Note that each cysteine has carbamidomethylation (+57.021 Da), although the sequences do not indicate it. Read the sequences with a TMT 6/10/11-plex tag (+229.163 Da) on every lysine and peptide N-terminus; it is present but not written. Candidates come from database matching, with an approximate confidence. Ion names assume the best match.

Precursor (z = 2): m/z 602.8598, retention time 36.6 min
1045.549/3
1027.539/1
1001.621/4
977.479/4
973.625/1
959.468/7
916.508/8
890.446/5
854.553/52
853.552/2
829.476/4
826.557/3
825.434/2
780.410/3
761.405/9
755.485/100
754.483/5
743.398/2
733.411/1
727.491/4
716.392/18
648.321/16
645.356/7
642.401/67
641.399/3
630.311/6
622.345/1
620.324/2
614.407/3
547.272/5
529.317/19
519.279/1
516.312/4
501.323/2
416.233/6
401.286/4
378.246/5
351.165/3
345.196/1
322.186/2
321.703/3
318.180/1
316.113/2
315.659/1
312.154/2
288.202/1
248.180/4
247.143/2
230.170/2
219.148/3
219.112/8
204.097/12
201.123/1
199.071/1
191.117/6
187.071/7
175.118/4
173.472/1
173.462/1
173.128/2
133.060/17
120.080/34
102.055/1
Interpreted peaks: 133.060 = y1, 204.097 = y2, 351.165 = y3, 345.196 = b1, 416.233 = b2, 529.317 = b3, 642.401 = b4, 755.485 = b5, 854.553 = b6, 1001.621 = b7, 187.071 = y2-17, 501.323 = a3, 614.407 = a4, 727.491 = a5, 826.557 = a6, 973.625 = a7, 191.117 = internal FA-28, 219.112 = internal FA, 219.148 = internal VF-28, 247.143 = internal VF, 318.180 = internal VFA, 120.080 = immonium F, 230.170 = cleaved tag
Best candidate: DALLLVFAN 99%
Monoisotopic mass: 1203.7066 Da
Bonds covered: 8 of 8
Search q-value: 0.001
Order taken from the database: none

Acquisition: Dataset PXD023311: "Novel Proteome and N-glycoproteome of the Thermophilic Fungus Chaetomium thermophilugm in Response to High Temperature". The sample was prepared from Thermochaetoides thermophila. The sample: strain: CGMCC 3.17990; material: mycelium; medium: CCM medium; time: 3 days growth; temperature: 30, 50 and 55 °C mixed in one TMT set; fraction: 13. The protein sample was treated with trypsin for digestion. Instrument: Q Exactive Plus, HCD.